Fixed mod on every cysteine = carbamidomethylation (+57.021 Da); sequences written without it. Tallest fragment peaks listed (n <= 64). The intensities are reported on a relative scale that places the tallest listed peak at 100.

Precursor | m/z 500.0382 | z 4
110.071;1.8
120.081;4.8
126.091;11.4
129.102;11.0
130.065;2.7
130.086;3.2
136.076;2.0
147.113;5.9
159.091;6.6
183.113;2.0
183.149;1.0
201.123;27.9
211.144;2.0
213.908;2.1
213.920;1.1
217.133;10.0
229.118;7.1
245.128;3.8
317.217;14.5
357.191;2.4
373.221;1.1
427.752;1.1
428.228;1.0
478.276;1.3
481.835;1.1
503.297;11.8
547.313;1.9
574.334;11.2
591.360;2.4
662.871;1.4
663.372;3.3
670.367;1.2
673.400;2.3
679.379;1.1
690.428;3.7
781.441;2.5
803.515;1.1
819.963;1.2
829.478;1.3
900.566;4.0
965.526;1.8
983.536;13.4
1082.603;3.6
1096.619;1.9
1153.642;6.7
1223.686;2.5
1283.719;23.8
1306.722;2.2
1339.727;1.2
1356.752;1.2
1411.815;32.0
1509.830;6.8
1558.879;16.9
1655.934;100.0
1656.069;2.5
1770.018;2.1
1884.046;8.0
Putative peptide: IDIPFKGRPQATVAWK(+42.01)K
Chance of being right: 0.99
Other candidates: none close
PTMs: acetylation on K16; Elemental formula: C94H149N25O23; Mass error: -1.1 ppm; Explained intensity: 81%; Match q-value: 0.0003; Source protein: Titin (Ttn, A2ASS6); Location: 27203-27219; Species: Mus musculus; Measured neutral mass: 1996.124 Da; Order not fixed by the main ion series: G7-A11
Peaks accounted for: y1 = 147.113, y2 = 317.217, y3 = 503.297, y4 = 574.334, y5 = 673.400, y11 = 1283.719, y12 = 1411.815, y13 = 1558.879, y14 = 1655.934, y16 = 1884.046, b2 = 229.118, b11 = 1223.686, b12^2 = 662.871, y1-H2O = 129.102, y1-NH3 = 130.086, y8-H2O^2 = 478.276, y14-NH3^2 = 819.963, b12-H2O = 1306.722, a2 = 201.123, internal-IP-CO = 183.149, internal-IP = 211.144, internal-PF-CO = 217.133, internal-PF = 245.128, internal-WK(+42.01) = 357.191, internal-PFK = 373.221, internal-AWK(+42.01) = 428.228, F immonium = 120.081, K(ac)-NH3 immonium = 126.091, W immonium = 159.091

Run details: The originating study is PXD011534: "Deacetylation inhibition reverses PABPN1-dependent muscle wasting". The specimen is from Mus musculus. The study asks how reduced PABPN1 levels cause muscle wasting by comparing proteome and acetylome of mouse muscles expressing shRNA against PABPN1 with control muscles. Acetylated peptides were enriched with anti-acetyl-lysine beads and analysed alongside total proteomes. Recorded for this sample: genotype: PABPN1 knockdown (shRNA); extract: acetyl-lysine peptide enrichment. The proteins underwent trypsin digestion. MS used: Q Exactive.